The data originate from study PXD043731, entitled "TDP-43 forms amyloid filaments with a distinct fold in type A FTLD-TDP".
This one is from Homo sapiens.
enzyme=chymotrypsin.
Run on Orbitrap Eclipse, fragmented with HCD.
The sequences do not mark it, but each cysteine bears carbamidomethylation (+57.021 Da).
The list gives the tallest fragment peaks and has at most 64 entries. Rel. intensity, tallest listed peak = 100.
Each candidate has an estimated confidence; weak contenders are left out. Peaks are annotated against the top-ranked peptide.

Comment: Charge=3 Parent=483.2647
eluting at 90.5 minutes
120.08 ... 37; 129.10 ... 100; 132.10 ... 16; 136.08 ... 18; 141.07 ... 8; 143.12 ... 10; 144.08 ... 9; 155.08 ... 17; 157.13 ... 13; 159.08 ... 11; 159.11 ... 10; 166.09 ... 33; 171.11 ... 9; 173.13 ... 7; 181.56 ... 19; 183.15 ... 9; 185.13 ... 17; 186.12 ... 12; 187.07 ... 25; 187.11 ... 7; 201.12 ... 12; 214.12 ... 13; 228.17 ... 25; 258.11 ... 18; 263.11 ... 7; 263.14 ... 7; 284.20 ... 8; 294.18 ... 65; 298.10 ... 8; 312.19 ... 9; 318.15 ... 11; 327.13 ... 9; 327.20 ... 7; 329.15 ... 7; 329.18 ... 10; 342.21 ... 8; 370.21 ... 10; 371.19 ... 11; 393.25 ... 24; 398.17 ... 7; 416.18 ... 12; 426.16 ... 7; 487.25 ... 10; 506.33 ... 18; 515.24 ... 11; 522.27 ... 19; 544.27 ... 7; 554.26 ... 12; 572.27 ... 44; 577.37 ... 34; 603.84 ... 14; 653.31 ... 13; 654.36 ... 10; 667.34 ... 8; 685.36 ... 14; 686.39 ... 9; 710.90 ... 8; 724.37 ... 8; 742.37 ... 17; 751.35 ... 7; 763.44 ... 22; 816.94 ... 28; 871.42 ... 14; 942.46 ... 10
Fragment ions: 166.09: y1, 294.18: y2, 393.25: y3, 506.33: y4, 577.37: y5, 763.44: y7, 416.18: b4, 515.24: b5, 572.27: b6, 685.36: b7, 742.37: b8, 871.42: b9, 942.46: b10, 398.17: b4-H2O, 554.26: b6-H2O, 667.34: b7-H2O, 487.25: a5, 544.27: a6, 214.12: int GVG, 258.11: int GEA, 284.20: int ALV, 327.20: int GVGL, 342.21: int KGVG, 371.19: int LGEA, 120.08: imm. F
Proposed peptide: DDKGVGLGEALVKF (confidence 99%)
Formula: C65H106N16O21
Calculated mass: 1446.7718 Da
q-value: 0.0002
Protein: RNA-binding protein 12B (RBM12B, Q8IXT5)
Position in protein: 435-448
Precursor neutral mass: 1446.772 Da
Residues the ladder does not order: D1-G4